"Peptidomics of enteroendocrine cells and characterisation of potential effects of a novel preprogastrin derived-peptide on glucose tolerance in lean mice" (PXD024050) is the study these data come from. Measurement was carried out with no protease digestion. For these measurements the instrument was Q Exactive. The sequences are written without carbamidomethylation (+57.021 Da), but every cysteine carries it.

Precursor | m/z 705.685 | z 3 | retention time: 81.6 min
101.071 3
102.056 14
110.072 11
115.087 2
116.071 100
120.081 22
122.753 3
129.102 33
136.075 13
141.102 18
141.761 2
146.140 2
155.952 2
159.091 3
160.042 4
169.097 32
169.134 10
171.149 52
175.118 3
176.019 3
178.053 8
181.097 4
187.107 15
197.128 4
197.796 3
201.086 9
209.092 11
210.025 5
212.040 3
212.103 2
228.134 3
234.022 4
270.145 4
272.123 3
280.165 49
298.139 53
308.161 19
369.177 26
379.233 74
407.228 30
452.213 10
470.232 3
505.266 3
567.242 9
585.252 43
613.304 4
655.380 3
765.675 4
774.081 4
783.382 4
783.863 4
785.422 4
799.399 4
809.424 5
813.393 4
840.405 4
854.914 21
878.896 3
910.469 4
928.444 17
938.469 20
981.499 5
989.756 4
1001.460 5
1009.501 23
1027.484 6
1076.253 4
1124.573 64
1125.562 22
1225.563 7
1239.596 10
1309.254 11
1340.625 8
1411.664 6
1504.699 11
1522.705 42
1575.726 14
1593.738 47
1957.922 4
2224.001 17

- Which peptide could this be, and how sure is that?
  {"[-17.0265]-QPVVPAEATDPVEQRAQEAP": 0.99}

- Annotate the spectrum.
  101.071 = immonium Q; 102.056 = immonium E; 116.071 = y1; 169.097 = y2-H2O; 169.134 = internal PV-CO; 181.097 = a2; 187.107 = y2; 197.128 = internal PV; 201.086 = internal AE; 209.092 = b2; 272.123 = internal AEA; 280.165 = a3; 298.139 = y3-H2O; 308.161 = b3; 369.177 = internal PAEA; 379.233 = a4; 407.228 = b4; 505.266 = y9-H2O²⁺; 585.252 = internal PAEATD; 799.399 = y7; 854.914 = y16²⁺; 928.444 = y8; 1009.501 = y9-H2O; 1124.573 = y10; 1125.562 = y10 M+1; 1239.596 = y11; 1340.625 = y12; 1411.664 = y13; 1522.705 = y14-H2O; 1593.738 = y15-H2O

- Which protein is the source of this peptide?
  Cholecystokinin (Cck, P09240), residues 21 to 40.

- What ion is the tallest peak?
  m/z 116.071 is labelled y1, which refers to the last residue (P), charge 1+.